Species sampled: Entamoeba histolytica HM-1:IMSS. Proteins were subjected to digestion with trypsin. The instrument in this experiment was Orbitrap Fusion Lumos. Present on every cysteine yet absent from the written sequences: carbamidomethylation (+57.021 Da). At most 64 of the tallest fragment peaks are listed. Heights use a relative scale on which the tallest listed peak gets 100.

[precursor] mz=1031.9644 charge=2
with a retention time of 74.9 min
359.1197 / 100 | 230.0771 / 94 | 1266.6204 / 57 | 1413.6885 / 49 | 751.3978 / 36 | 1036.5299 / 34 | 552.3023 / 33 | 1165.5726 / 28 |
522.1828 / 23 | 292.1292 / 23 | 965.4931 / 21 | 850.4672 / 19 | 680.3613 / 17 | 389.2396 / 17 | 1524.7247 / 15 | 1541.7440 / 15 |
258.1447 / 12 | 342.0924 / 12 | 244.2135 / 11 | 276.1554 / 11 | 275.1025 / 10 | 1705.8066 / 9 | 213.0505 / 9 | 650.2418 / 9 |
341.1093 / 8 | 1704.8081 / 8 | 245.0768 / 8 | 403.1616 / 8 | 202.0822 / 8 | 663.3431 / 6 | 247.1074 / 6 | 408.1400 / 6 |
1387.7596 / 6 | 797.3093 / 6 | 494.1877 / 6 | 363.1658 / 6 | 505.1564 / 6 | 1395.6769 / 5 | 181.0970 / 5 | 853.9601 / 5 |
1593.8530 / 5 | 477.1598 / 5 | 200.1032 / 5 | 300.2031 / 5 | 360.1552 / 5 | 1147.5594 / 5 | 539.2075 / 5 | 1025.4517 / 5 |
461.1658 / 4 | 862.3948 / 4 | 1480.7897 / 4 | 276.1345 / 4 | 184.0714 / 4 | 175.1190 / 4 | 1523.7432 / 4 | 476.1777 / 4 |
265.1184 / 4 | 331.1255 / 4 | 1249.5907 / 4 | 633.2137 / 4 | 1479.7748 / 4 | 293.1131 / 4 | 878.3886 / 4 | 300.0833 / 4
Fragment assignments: y_2 at 276.1554 | y_3 at 389.2396 | y_4 at 552.3023 | y_5 at 680.3613 | y_6 at 751.3978 | y_7 at 850.4672 | y_8 at 965.4931 | y_9 at 1036.5299 | y_10 at 1165.5726 | y_11 at 1266.6204 | y_12 at 1413.6885 | y_13 at 1541.7440 | y_14 at 1704.8081 | b_2 at 230.0771 | b_3 at 359.1197 | b_4 at 522.1828 | b_5 at 650.2418 | b_6 at 797.3093 | y_2-18 at 258.1447 | y_10-18 at 1147.5594 | y_11-17 at 1249.5907 | y_12-18 at 1395.6769 | y_13-18 at 1523.7432 | y_13-17 at 1524.7247 | b_2-17 at 213.0505 | b_3-18 at 341.1093 | b_3-17 at 342.0924 | b_4-17 at 505.1564 | b_5-17 at 633.2137 | a_2 at 202.0822 | a_3 at 331.1255 | a_4 at 494.1877 | int. AQ at 200.1032 | int. DE at 245.0768 | int. EY-28 at 265.1184 | int. EY-18 at 275.1025 | int. QF at 276.1345 | int. YQ at 292.1292 | int. EY at 293.1131 | int. AQY at 363.1658 | int. DEY at 408.1400 | y_14 isotope at 1705.8066
Proposed peptide: NDEYQFTEADVAQYLEK
Assignment confidence: 99%
Other contenders: nothing close
Mods: none | Chemical formula: C91H131N21O34 | Theoretical neutral mass: 2061.9167 Da | Mass error: -1.2 ppm | Intensity explained: 87% | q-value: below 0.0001